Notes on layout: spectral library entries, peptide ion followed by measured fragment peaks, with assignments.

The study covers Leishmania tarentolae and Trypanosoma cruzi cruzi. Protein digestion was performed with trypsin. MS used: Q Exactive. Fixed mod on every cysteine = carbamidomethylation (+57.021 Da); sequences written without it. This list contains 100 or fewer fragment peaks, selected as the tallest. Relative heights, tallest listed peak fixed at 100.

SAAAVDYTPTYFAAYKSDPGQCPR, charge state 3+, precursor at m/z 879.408
181.097 ; intensité 3 <internal-TP-H2O>,
185.092 ; intensité 12,
187.108 ; intensité 2 <internal-VD-CO>,
197.128 ; intensité 3,
199.108 ; intensité 4 <internal-TP>,
210.025 ; intensité 1,
212.102 ; intensité 5 <b3-H2O+>,
213.124 ; intensité 2,
214.119 ; intensité 2 <internal-AAA>,
215.102 ; intensité 2 <internal-VD>,
230.114 ; intensité 77 <b3+>,
237.124 ; intensité 2 <internal-YT-CO>,
240.134 ; intensité 2,
242.113 ; intensité 1,
242.150 ; intensité 2 <internal-AAV>,
251.102 ; intensité 5 <internal-DY-CO>,
255.144 ; intensité 2 <y2-NH3+>,
256.129 ; intensité 5,
258.145 ; intensité 1,
265.119 ; intensité 2 <internal-YT>,
272.172 ; intensité 4 <y2+>,
273.156 ; intensité 9 <a4+>,
279.097 ; intensité 4 <internal-DY>,
283.140 ; intensité 12 <b4-H2O+>,
284.162 ; intensité 4,
286.140 ; intensité 5 <internal-AVD>,
290.149 ; intensité 1 <internal-FAA>,
301.151 ; intensité 55 <b4+>,
311.172 ; intensité 3,
329.182 ; intensité 4,
334.177 ; intensité 1,
344.161 ; intensité 3 <internal-YTP-H2O>,
355.197 ; intensité 4,
357.176 ; intensité 5 <internal-AAVD>,
362.135 ; intensité 2 <internal-DYT-H2O>,
362.172 ; intensité 4 <internal-YTP>,
372.224 ; intensité 5 <a5+>,
378.167 ; intensité 2 <internal-VDY>,
380.145 ; intensité 5 <internal-DYT>,
382.211 ; intensité 5 <b5-H2O+>,
398.166 ; intensité 2 <internal-DPGQ>,
400.219 ; intensité 9 <b5+>,
432.203 ; intensité 4 <y3+>,
479.214 ; intensité 2 <internal-VDYT>,
481.243 ; intensité 3,
497.238 ; intensité 1 <b6-H2O+>,
509.241 ; intensité 3 <internal-PTYF>,
515.245 ; intensité 3 <b6+>,
550.248 ; intensité 2,
552.278 ; intensité 2,
560.241 ; intensité 1,
562.262 ; intensité 1,
579.240 ; intensité 3,
580.279 ; intensité 4 <internal-PTYFA>,
623.321 ; intensité 1,
633.304 ; intensité 2,
636.297 ; intensité 1,
651.311 ; intensité 5 <internal-PTYFAA>,
697.312 ; intensité 1 <y6-NH3+>,
714.336 ; intensité 100 <y6+>,
716.332 ; intensité 4,
723.304 ; intensité 1,
741.310 ; intensité 1,
752.364 ; intensité 1,
814.380 ; intensité 3,
829.360 ; intensité 3 <y7+>,
830.373 ; intensité 4,
830.886 ; intensité 2,
888.383 ; intensité 2,
915.421 ; intensité 2,
916.395 ; intensité 14 <y8+>,
929.434 ; intensité 22 <y16++>,
942.468 ; intensité 1,
958.450 ; intensité 1,
959.425 ; intensité 2,
979.960 ; intensité 8 <y17++>,
1030.469 ; intensité 2 <b20-NH3++>,
1044.490 ; intensité 13 <y9+>,
1061.497 ; intensité 6 <y18++>,
1110.497 ; intensité 2 <y19-NH3++>,
1119.004 ; intensité 14 <y19++>,
1119.239 ; intensité 1,
1126.524 ; intensité 2,
1144.532 ; intensité 8,
1168.534 ; intensité 5 <y20++>,
1204.032 ; intensité 2,
1204.559 ; intensité 2,
1207.554 ; intensité 12 <y10+>,
1245.572 ; intensité 2,
1278.593 ; intensité 11 <y11+>,
1349.627 ; intensité 13 <y12+>,
1408.647 ; intensité 3,
1496.698 ; intensité 10 <y13+>,
1523.675 ; intensité 9,
1622.743 ; intensité 4,
1659.767 ; intensité 3 <y14+>,
1693.794 ; intensité 2,
1760.805 ; intensité 3 <y15+>,
1857.876 ; intensité 8,
1858.850 ; intensité 7
Chance of being right: 99%

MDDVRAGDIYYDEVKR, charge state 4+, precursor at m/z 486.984
136.076 ; intensité 66 <immonium Y>,
144.081 ; intensité 2,
156.081 ; intensité 4,
157.108 ; intensité 2 <y1-H2O+>,
158.094 ; intensité 1 <y1-NH3+>,
159.092 ; intensité 58,
169.076 ; intensité 3,
170.060 ; intensité 17,
171.091 ; intensité 1,
174.058 ; intensité 2,
175.104 ; intensité 1,
175.119 ; intensité 24 <y1+>,
187.086 ; intensité 2,
197.070 ; intensité 2,
199.087 ; intensité 3,
201.069 ; intensité 3,
201.126 ; intensité 1,
213.103 ; intensité 3,
214.098 ; intensité 51,
216.114 ; intensité 1,
217.082 ; intensité 1,
219.079 ; intensité 2 <a2+>,
222.112 ; intensité 1,
228.113 ; intensité 2,
235.088 ; intensité 1,
245.078 ; intensité 2,
247.075 ; intensité 2 <b2+>,
257.161 ; intensité 2 <y4-H2O++>,
270.125 ; intensité 1,
273.138 ; intensité 2,
279.099 ; intensité 2,
283.123 ; intensité 3,
285.103 ; intensité 2,
298.119 ; intensité 2,
299.141 ; intensité 2,
300.149 ; intensité 3,
303.214 ; intensité 3 <y2+>,
304.161 ; intensité 2,
306.123 ; intensité 1,
311.118 ; intensité 1,
323.679 ; intensité 2 <y5++>,
328.143 ; intensité 8,
334.120 ; intensité 2,
345.171 ; intensité 23,
356.139 ; intensité 10,
373.165 ; intensité 9 <b7++>,
384.187 ; intensité 7,
399.182 ; intensité 3,
401.214 ; intensité 39,
402.226 ; intensité 5,
402.275 ; intensité 6,
403.286 ; intensité 1,
413.181 ; intensité 3,
427.173 ; intensité 2,
444.204 ; intensité 1,
478.717 ; intensité 2,
499.262 ; intensité 5,
512.246 ; intensité 3,
530.257 ; intensité 12,
531.325 ; intensité 8 <y4+>,
556.218 ; intensité 1,
601.294 ; intensité 100,
612.350 ; intensité 3,
614.289 ; intensité 3,
627.277 ; intensité 2,
629.323 ; intensité 1 <y5-NH3+>,
646.353 ; intensité 18 <y5+>,
727.377 ; intensité 3,
729.316 ; intensité 15,
787.375 ; intensité 30,
809.416 ; intensité 19 <y6+>,
827.369 ; intensité 24,
842.397 ; intensité 12,
860.363 ; intensité 2 <b8+>,
972.482 ; intensité 5 <y7+>,
973.463 ; intensité 3,
1005.458 ; intensité 6,
1006.475 ; intensité 1
Chance of being right: 99%

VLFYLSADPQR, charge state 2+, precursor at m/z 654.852
97.505 ; intensité 2,
98.827 ; intensité 1,
103.054 ; intensité 1,
116.602 ; intensité 1,
120.080 ; intensité 37 <immonium F>,
122.630 ; intensité 1,
136.075 ; intensité 14 <immonium Y>,
175.118 ; intensité 11 <y1+>,
185.164 ; intensité 46 <a2+>,
193.575 ; intensité 1,
213.159 ; intensité 57 <b2+>,
226.117 ; intensité 1 <internal-PQ>,
227.019 ; intensité 1,
233.163 ; intensité 3 <internal-LF-CO>,
249.158 ; intensité 3 <internal-YL-CO>,
253.227 ; intensité 2,
261.159 ; intensité 7 <internal-LF>,
263.139 ; intensité 1,
277.153 ; intensité 3 <internal-YL>,
281.222 ; intensité 2,
283.143 ; intensité 30 <internal-FY-CO>,
311.137 ; intensité 17 <internal-FY>,
315.206 ; intensité 7,
360.227 ; intensité 22 <b3+>,
376.220 ; intensité 3,
379.202 ; intensité 1,
383.201 ; intensité 6 <y3-NH3+>,
384.700 ; intensité 1 <y7-H2O++>,
393.700 ; intensité 1,
400.229 ; intensité 100 <y3+>,
424.221 ; intensité 11 <internal-LFY>,
428.287 ; intensité 2,
466.236 ; intensité 1 <y8-H2O++>,
478.270 ; intensité 2,
495.294 ; intensité 4 <a4+>,
498.230 ; intensité 2 <y4-NH3+>,
515.253 ; intensité 6 <y4+>,
523.288 ; intensité 4 <b4+>,
537.306 ; intensité 2 <internal-LFYL>,
586.292 ; intensité 11 <y5+>,
652.217 ; intensité 1,
673.324 ; intensité 53 <y6+>,
786.407 ; intensité 49 <y7+>,
949.471 ; intensité 38 <y8+>,
1096.540 ; intensité 38 <y9+>,
1209.620 ; intensité 3 <y10+>
Chance of being right: 99%

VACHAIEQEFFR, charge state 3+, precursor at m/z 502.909
107.614 ; intensité 6,
110.072 ; intensité 17 <immonium H>,
112.520 ; intensité 6,
120.081 ; intensité 24 <immonium F>,
123.302 ; intensité 6,
129.103 ; intensité 13,
135.648 ; intensité 6,
136.076 ; intensité 7,
143.118 ; intensité 13 <a2+>,
149.045 ; intensité 21,
151.785 ; intensité 6,
154.656 ; intensité 6,
165.642 ; intensité 6,
167.056 ; intensité 49,
175.119 ; intensité 33 <y1+>,
178.054 ; intensité 20,
181.619 ; intensité 6,
184.303 ; intensité 5,
199.104 ; intensité 6,
210.026 ; intensité 9,
232.074 ; intensité 6,
239.095 ; intensité 17,
276.167 ; intensité 100,
281.051 ; intensité 14,
299.062 ; intensité 99,
322.188 ; intensité 8 <y2+>,
344.976 ; intensité 18,
359.028 ; intensité 28,
369.135 ; intensité 8 <internal-ACH>,
415.039 ; intensité 42,
468.211 ; intensité 8 <b4+>,
469.255 ; intensité 11 <y3+>,
485.234 ; intensité 16,
539.244 ; intensité 8 <b5+>,
726.359 ; intensité 8 <y5+>,
876.011 ; intensité 8,
963.205 ; intensité 7,
968.492 ; intensité 11 <y7+>,
1215.913 ; intensité 8
Chance of being right: 99%

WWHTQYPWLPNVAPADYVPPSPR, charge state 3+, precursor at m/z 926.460
210.025 ; intensité 6,
212.103 ; intensité 43 <internal-PN>,
239.114 ; intensité 1 <internal-HT>,
256.144 ; intensité 4 <internal-PW-CO>,
266.150 ; intensité 2,
272.173 ; intensité 3 <y2+>,
277.157 ; intensité 2 <y5++>,
283.145 ; intensité 2,
283.176 ; intensité 7,
284.122 ; intensité 6 <internal-PAD>,
284.139 ; intensité 7 <internal-PW>,
296.039 ; intensité 1,
305.139 ; intensité 1,
311.135 ; intensité 2,
311.171 ; intensité 32 <internal-PNV>,
313.151 ; intensité 2,
325.187 ; intensité 2 <internal-LPN>,
337.187 ; intensité 2,
349.162 ; intensité 2,
354.213 ; intensité 5,
365.183 ; intensité 2,
367.168 ; intensité 2,
382.208 ; intensité 18 <internal-PNVA>,
397.222 ; intensité 6 <internal-PWL>,
402.232 ; intensité 1,
419.193 ; intensité 4,
447.187 ; intensité 11 <internal-PADY>,
451.270 ; intensité 1,
456.256 ; intensité 6 <y4+>,
479.258 ; intensité 1 <internal-PNVAP>,
490.232 ; intensité 2 <internal-TQYP>,
493.278 ; intensité 1,
495.294 ; intensité 1,
500.725 ; intensité 1,
502.235 ; intensité 1,
510.225 ; intensité 5 <b3+>,
518.269 ; intensité 1,
530.235 ; intensité 4 <internal-HTQY>,
535.296 ; intensité 2 <y5-H2O+>,
536.283 ; intensité 7 <y5-NH3+>,
546.257 ; intensité 7 <internal-PADYV>,
549.781 ; intensité 5 <y10++>,
551.294 ; intensité 1,
553.310 ; intensité 59 <y5+>,
579.267 ; intensité 2,
593.265 ; intensité 2 <b8++>,
611.273 ; intensité 2 <b4+>,
617.298 ; intensité 2,
635.818 ; intensité 1,
649.809 ; intensité 2 <b9++>,
652.374 ; intensité 9 <y6+>,
689.316 ; intensité 1,
707.393 ; intensité 3,
716.313 ; intensité 2,
721.318 ; intensité 2 <b5-H2O+>,
739.328 ; intensité 6 <b5+>,
740.369 ; intensité 5,
778.415 ; intensité 1,
813.369 ; intensité 2,
815.440 ; intensité 13 <y7+>,
874.396 ; intensité 5 <a6+>,
884.387 ; intensité 3 <b6-H2O+>,
885.376 ; intensité 3 <b6-NH3+>,
902.395 ; intensité 23 <b6+>,
930.458 ; intensité 10 <y8+>,
999.445 ; intensité 2 <b7+>,
1001.504 ; intensité 6 <y9+>,
1098.557 ; intensité 100 <y10+>,
1112.539 ; intensité 1,
1135.542 ; intensité 2,
1157.540 ; intensité 3,
1167.493 ; intensité 2,
1169.596 ; intensité 29 <y11+>,
1185.521 ; intensité 10 <b8+>,
1253.581 ; intensité 2,
1268.651 ; intensité 6 <y12+>,
1270.616 ; intensité 7 <a9+>,
1280.595 ; intensité 4 <b9-H2O+>,
1283.591 ; intensité 2,
1298.612 ; intensité 29 <b9+>,
1324.665 ; intensité 2,
1382.692 ; intensité 3 <y13+>,
1479.760 ; intensité 22 <y14+>,
1481.749 ; intensité 4,
1592.769 ; intensité 1,
1593.828 ; intensité 2,
1679.823 ; intensité 6 <b13+>,
1680.798 ; intensité 4
Chance of being right: 99%